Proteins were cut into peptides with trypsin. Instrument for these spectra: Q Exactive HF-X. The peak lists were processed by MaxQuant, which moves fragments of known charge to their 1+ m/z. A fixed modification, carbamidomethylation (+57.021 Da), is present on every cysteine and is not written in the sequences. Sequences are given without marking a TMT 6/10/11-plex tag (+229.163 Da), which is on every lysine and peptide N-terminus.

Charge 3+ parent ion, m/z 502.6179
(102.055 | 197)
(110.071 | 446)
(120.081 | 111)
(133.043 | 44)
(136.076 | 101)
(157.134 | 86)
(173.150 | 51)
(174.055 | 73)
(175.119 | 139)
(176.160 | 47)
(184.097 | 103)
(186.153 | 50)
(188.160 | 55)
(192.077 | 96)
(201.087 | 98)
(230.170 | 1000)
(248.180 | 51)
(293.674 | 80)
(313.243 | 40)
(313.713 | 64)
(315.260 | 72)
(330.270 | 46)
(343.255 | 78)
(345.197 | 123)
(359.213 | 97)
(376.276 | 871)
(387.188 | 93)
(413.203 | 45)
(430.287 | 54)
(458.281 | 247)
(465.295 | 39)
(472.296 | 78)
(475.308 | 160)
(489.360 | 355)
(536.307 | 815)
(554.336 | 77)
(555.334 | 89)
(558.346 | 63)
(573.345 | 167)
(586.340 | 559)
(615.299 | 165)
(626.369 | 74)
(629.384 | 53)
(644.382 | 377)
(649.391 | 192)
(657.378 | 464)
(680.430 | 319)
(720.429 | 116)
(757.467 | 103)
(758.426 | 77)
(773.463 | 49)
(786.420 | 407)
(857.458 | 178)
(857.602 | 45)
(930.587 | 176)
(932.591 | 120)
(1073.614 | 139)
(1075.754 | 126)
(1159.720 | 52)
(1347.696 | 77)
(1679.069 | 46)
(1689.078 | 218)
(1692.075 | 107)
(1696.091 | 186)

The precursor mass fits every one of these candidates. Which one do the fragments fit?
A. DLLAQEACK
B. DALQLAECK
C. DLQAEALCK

Pick C, DLQAEALCK. b and y ions matched: 4 for A, 4 for B and 10 for C.

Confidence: near certain, 99%
Peak annotations: y1 (376.276), y2 (536.307), y3 (649.391), y4 (720.429), b1 (345.197), b2 (458.281), b3 (586.340), b4 (657.378), b5 (786.420), b6 (857.458), a2 (430.287), a3 (558.346), a4 (629.384), a5 (758.426), immonium E (102.055), immonium C(cam) (133.043), intact tag (230.170)